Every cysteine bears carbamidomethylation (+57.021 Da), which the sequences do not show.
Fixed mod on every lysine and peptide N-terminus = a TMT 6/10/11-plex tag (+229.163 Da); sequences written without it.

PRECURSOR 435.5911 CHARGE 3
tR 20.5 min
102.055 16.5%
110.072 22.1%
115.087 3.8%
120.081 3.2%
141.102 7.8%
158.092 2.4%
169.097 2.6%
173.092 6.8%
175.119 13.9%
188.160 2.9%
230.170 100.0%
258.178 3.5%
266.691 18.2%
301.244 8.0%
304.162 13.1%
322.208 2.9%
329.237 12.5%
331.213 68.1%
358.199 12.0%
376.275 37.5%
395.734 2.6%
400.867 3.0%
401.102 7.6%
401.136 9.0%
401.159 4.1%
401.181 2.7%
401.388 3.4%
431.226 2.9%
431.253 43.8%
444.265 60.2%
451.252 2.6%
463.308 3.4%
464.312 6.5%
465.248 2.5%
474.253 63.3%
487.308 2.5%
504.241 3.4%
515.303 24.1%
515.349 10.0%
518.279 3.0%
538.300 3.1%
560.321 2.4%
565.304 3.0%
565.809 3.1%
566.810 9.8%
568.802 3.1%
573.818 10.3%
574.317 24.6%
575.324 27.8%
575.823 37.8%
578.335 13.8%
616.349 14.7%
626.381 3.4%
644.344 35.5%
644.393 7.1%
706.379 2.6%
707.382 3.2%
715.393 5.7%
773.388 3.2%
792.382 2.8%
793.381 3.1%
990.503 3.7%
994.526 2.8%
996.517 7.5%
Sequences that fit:
  VDAEERK	99%
Modified residues: only the fixed ones; Calculated monoisotopic mass: 1303.7502 Da; Precursor mass error: +1.0 ppm; Cleavages seen: 6 of 6; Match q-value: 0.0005; Order not fixed by the main ion series: none
Peak identities: 102.055: imm E; 230.170: cleaved tag; 258.178: y2-NH3²⁺; 266.691: y2²⁺; 301.244: a1; 322.208: y3-H2O²⁺; 329.237: b1; 331.213: y3²⁺; 376.275: y1; 395.734: y4²⁺; 431.253: y5²⁺; 444.265: b2; 465.248: b6²⁺; 487.308: a3; 515.303: b3; 515.349: y2-NH3; 616.349: a4; 644.344: b4; 644.393: y3-NH3; 773.388: b5

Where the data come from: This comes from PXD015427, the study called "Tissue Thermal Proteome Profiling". Sample species: Rattus norvegicus. The proteins had been digested by trypsin. Recorded with HCD fragmentation (instrument: Q Exactive).